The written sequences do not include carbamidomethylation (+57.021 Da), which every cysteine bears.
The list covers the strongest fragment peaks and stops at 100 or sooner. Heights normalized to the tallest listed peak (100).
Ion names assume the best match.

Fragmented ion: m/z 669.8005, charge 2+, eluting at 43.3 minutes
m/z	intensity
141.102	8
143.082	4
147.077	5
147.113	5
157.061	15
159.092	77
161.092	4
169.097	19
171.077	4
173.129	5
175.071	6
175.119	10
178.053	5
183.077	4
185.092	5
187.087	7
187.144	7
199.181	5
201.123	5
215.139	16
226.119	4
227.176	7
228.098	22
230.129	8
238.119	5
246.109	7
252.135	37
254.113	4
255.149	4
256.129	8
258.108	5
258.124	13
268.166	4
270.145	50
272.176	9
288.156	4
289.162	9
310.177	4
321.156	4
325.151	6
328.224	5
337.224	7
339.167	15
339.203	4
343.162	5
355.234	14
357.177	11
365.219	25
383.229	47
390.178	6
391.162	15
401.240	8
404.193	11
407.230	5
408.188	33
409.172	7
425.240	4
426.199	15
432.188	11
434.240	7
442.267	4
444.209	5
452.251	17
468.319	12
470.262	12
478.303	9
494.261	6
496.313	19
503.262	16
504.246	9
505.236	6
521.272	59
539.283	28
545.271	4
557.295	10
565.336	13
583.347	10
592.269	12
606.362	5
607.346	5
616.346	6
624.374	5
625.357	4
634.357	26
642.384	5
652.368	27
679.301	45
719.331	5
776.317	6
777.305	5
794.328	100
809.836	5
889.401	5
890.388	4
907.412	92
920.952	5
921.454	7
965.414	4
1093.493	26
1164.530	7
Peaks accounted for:
147.08  a2
157.06  b2-H2O
159.09  immonium W
175.07  b2
175.12  y1
228.10  b3-H2O
246.11  b3
289.16  y2
404.19  a4
432.19  b4
505.24  y4
545.27  b5
592.27  y5
679.30  y6
776.32  y7-H2O
777.31  y7-NH3
794.33  y7
889.40  y8-H2O
890.39  y8-NH3
907.41  y8
1093.49  y9
1164.53  y10
Likeliest peptide: SSAWLDSSSENR (confidence 0.99)
Mods: none; Formula: C54H83N17O23; Intensity explained: 36%; Bond coverage: 9 of 11; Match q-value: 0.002; Protein: Mitochondrial antiviral-signaling protein (MAVS, Q7Z434); Species: Homo sapiens; Peptide ends: one end was not made by the enzyme

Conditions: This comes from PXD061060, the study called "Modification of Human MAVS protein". The sample was obtained from Homo sapiens. Sample details: strain: HEK293; material: immunoprecipitated MAVS protein gel band; genotype: MAVS overexpression (plasmid transfection); time: 24 h after transfection; extract: MAVS immunoprecipitation, in-gel trypsin digest. Cleaved with trypsin. Mass spectrometer Orbitrap Exploris 480, fragmentation HCD.